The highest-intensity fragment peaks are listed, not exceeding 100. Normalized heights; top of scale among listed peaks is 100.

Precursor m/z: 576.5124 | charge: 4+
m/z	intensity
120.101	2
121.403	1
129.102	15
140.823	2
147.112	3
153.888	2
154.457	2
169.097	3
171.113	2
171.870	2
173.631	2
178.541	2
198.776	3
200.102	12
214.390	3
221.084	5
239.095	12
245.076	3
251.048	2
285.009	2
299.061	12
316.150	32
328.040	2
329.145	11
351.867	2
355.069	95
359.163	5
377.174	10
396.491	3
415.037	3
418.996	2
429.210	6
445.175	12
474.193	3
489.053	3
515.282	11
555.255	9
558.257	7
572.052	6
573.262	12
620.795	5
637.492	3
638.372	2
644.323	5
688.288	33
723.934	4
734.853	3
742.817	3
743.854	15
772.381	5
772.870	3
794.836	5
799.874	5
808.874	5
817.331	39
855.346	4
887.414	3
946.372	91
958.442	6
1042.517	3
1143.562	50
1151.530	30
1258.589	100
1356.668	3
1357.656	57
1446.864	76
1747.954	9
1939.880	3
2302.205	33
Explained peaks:
316.150 → y3
515.282 → y5
644.323 → y6
772.381 → y8
887.414 → y9
958.442 → y10
1143.562 → y12
1258.589 → y13
1357.656 → y14
743.854 → y15 2+
429.210 → b5
573.262 → b7
688.288 → b8
817.331 → b9
946.372 → b10
794.836 → b17 2+
620.795 → y13-H2O 2+
734.853 → y15-H2O 2+
169.097 → b2-NH3
555.255 → b7-H2O
245.076 → int DE
329.145 → int GAEA
Proposed sequence: KGAGDGSDEEVDGKADGAEAKPAE 0.99
PTMs: none
Calculated monoisotopic mass: 2302.0197 Da
Matched intensity: 54%
Backbone bonds with an ion: 14 of 23
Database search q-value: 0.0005
Stretches of unproven order: K1-D5, G6-S7, G13-K14, A20-K21, P22-E24

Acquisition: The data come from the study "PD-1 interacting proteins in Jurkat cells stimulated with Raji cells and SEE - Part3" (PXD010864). Source species: Homo sapiens. Sample conditions: strain: Jurkat T cells with Raji B cells; material: cell lysate; extract: Strep-Tactin affinity purification of PD-1 complexes. Protein cleavage by trypsin. These spectra were measured on Orbitrap Fusion Lumos. The peak lists were processed by MaxQuant, which moves fragments of known charge to their 1+ m/z.